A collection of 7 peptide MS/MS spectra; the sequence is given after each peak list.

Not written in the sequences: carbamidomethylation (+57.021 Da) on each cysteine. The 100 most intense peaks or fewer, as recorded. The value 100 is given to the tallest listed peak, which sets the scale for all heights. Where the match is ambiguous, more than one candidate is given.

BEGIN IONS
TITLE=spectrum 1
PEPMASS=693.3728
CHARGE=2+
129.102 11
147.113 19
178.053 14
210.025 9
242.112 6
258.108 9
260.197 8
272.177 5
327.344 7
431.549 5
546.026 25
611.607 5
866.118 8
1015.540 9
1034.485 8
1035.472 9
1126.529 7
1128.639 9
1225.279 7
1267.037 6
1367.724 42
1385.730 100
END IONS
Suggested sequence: EQIQDRLDQLK (good, 90%)
Theoretical neutral mass: 1384.7310 Da; Mass error: +0.0 ppm; Intensity explained: 48%
Labelled peaks: 1385.730 [precursor]; 147.113 [y1]; 129.102 [y1-H2O]; 1128.639 [y9]; 258.108 [b2]; 260.197 [y2]

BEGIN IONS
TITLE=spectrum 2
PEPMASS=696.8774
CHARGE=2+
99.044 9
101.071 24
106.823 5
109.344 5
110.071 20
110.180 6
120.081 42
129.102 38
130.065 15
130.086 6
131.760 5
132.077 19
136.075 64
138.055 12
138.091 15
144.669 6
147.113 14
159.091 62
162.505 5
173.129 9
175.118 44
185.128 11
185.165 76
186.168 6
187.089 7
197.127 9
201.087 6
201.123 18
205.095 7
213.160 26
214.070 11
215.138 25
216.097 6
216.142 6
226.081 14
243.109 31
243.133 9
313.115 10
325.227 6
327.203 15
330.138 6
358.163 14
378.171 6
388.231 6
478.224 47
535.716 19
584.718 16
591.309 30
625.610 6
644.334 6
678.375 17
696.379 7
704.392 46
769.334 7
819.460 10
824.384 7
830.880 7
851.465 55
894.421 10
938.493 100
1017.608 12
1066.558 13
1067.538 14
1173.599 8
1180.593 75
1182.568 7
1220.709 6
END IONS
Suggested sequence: IVNQSFLITSDR (firm, 99%)
Theoretical neutral mass: 1391.7409 Da; Mass error: -0.5 ppm; Intensity explained: 53%; Taxon: Flavobacterium johnsoniae
Labelled peaks: 938.493 [y8]; 185.165 [a2]; 1180.593 [y10]; 851.465 [y7]; 478.224 [y4]; 704.392 [y6]; 175.118 [y1]; 120.081 [imm. F]; 243.109 [int(NQ)]; 591.309 [y5]; 213.160 [b2]; 215.138 [int(IT)]; 101.071 [imm. Q]; 327.203 [b3]; 1066.558 [y9]; 197.127 [int(IT-H2O)]; 186.168 [a2 13C]; 216.097 [int(QS)]; 216.142 [int(IT) 13C]; 330.138 [int(NQS)]

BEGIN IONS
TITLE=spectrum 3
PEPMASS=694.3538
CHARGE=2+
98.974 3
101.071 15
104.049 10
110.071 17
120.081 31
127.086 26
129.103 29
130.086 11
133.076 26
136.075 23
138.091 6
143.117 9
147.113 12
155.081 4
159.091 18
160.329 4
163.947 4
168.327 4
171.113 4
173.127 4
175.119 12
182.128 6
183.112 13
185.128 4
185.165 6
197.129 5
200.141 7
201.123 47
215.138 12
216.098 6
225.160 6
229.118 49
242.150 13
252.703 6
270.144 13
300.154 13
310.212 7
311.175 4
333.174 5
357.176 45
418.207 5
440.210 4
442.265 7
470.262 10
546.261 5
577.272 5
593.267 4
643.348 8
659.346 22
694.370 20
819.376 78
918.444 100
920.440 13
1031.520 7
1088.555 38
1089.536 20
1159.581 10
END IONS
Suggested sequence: DLAGIVCLQNER (firm, 99%)
Theoretical neutral mass: 1386.6925 Da; Mass error: +0.4 ppm; Intensity explained: 55%
Labelled peaks: 918.444 [y7]; 819.376 [y6]; 229.118 [b2]; 201.123 [a2]; 357.176 [b4]; 1088.555 [y9]; 659.346 [y5]; 101.071 [imm. Q]; 300.154 [b3]; 242.150 [int(LQ)]; 175.119 [y1]; 1159.581 [y10]; 470.262 [b5]; 143.117 [int(GI-CO)]; 1031.520 [y8]; 442.265 [a5]; 418.207 [y3]; 546.261 [y4]; 185.128 [int(LA)]; 171.113 [int(GI)]

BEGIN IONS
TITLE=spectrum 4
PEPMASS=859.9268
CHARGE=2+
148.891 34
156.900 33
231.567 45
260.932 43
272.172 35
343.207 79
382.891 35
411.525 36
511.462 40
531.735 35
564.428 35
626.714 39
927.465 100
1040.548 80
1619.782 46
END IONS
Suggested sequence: YSNNSLLNENNIAPR (good, 90%)
Theoretical neutral mass: 1717.8384 Da; Mass error: +0.4 ppm; Intensity explained: 41%
Labelled peaks: 927.465 [y8]; 1040.548 [y9]; 343.207 [y3]; 272.172 [y2]

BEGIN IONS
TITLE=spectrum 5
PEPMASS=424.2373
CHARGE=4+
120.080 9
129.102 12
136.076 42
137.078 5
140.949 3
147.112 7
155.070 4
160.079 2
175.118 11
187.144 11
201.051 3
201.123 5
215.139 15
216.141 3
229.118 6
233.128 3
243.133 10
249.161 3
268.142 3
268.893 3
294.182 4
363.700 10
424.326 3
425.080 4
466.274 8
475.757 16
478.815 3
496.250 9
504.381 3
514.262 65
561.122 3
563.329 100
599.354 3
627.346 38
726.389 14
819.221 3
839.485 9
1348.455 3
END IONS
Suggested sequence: ERLDLVELYPYKR (firm, 99%)
Theoretical neutral mass: 1692.9199 Da; Mass error: +0.1 ppm; Intensity explained: 81%; Taxon: Flavobacterium johnsoniae
Labelled peaks: 563.329 [y4]; 514.262 [b4]; 136.076 [imm. Y]; 627.346 [b5]; 475.757 [y7-H2O²⁺]; 215.139 [int(EL-CO)]; 726.389 [y5]; 175.118 [y1]; 363.700 [y5²⁺]; 243.133 [int(EL)]; 839.485 [y6]; 496.250 [b4-H2O]; 466.274 [y3]; 229.118 [int(LD)]; 201.123 [int(LD-CO)]; 137.078 [imm. Y 13C]; 599.354 [a5]; 268.142 [b2-H2O]; 216.141 [int(EL-CO) 13C]

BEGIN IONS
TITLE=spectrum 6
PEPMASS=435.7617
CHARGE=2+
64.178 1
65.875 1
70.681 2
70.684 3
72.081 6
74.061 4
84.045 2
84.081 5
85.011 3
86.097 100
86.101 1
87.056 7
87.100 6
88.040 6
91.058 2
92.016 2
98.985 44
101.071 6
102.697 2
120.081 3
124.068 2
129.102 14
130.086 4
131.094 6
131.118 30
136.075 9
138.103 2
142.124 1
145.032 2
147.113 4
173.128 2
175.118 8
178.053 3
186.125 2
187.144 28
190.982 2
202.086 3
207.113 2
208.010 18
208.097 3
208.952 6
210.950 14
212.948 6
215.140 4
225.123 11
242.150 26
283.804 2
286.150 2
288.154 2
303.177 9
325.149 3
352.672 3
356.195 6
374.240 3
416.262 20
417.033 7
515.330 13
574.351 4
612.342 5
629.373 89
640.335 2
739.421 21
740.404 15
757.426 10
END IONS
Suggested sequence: LQNVLQR (good, 95%)
Theoretical neutral mass: 869.5083 Da; Mass error: +0.6 ppm; Intensity explained: 54%
Labelled peaks: 86.097 [imm. L/I]; 629.373 [y5]; 242.150 [b2]; 416.262 [y3]; 740.404 [y6-NH3]; 515.330 [y4]; 225.123 [b2-NH3]; 757.426 [y6]; 303.177 [y2]; 175.118 [y1]; 87.056 [imm. N]; 72.081 [imm. V]; 87.100 [imm. L/I 13C]; 101.071 [imm. Q]; 356.195 [b3]; 612.342 [y5-NH3]; 286.150 [y2-NH3]; 84.045 [imm. Q-NH3]

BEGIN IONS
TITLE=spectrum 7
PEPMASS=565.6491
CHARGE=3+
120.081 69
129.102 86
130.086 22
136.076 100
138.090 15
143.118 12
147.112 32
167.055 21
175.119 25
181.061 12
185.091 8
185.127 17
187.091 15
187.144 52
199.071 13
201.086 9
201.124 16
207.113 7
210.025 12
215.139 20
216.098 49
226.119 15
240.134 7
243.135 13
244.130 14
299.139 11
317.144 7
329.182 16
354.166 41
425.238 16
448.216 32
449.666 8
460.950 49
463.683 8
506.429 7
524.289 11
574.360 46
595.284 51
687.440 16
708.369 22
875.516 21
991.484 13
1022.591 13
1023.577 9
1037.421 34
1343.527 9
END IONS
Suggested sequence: SQTIDKFSTISVAAVK (good, 90%)
Theoretical neutral mass: 1693.9251 Da; Mass error: +0.2 ppm; Intensity explained: 38%; Taxon: Flavobacterium johnsoniae
Labelled peaks: 129.102 [y1-H2O]; 120.081 [imm. F]; 216.098 [b2]; 574.360 [y6]; 147.112 [y1]; 130.086 [y1-NH3]; 875.516 [y9]; 329.182 [int(SVAA)]; 687.440 [y7]; 991.484 [b9-NH3]; 1022.591 [y10]; 199.071 [b2-NH3]; 299.139 [b3-H2O]; 317.144 [b3]

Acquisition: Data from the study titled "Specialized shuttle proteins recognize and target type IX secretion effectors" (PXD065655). Source organism: Flavobacterium johnsoniae. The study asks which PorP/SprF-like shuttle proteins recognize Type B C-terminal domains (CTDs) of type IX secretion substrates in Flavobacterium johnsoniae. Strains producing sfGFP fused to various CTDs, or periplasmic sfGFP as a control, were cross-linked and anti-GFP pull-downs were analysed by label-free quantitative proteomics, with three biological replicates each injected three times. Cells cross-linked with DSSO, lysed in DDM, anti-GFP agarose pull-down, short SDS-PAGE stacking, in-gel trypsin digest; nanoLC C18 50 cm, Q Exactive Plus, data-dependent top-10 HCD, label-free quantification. Enzyme: trypsin. Acquisition was done on Q Exactive Plus. Multiply charged fragments may be listed at their singly charged m/z, since the data were charge-deconvoluted.